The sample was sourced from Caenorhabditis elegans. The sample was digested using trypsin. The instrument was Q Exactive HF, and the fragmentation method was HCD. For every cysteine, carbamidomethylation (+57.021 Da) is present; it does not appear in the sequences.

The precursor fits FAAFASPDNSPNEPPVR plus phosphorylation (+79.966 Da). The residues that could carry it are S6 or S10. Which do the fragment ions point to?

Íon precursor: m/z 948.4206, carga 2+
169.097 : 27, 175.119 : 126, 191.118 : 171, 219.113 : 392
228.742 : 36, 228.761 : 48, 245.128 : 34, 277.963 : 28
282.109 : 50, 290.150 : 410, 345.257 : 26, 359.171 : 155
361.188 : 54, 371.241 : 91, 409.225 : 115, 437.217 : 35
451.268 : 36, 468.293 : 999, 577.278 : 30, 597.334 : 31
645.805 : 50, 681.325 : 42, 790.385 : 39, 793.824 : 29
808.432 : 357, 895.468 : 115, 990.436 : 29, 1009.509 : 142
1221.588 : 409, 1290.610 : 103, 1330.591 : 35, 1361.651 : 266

Modification at S6 explains y(8) at 895.468, y(9) at 1009.509 and y(11) at 1221.588; modification at S10 does not. The modification is on S6: FAAFAS[Phospho]PDNSPNEPPVR.

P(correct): 0.99
Matched peaks:
175.119  y(1)
191.118  a(2)
219.113  b(2)
290.150  b(3)
361.188  internal-AAFA
371.241  y(3)
409.225  a(4)
437.217  b(4)
451.268  y(4)-NH3
468.293  y(4)
577.278  b(6)-H3PO4
597.334  y(5)
645.805  y(12)-H3PO4++
681.325  y(13)-H3PO4++
790.385  y(15)-H3PO4++
808.432  y(7)
895.468  y(8)
990.436  b(10)-H3PO4
1009.509  y(9)
1221.588  y(11)
1290.610  y(12)-H3PO4
1361.651  y(13)-H3PO4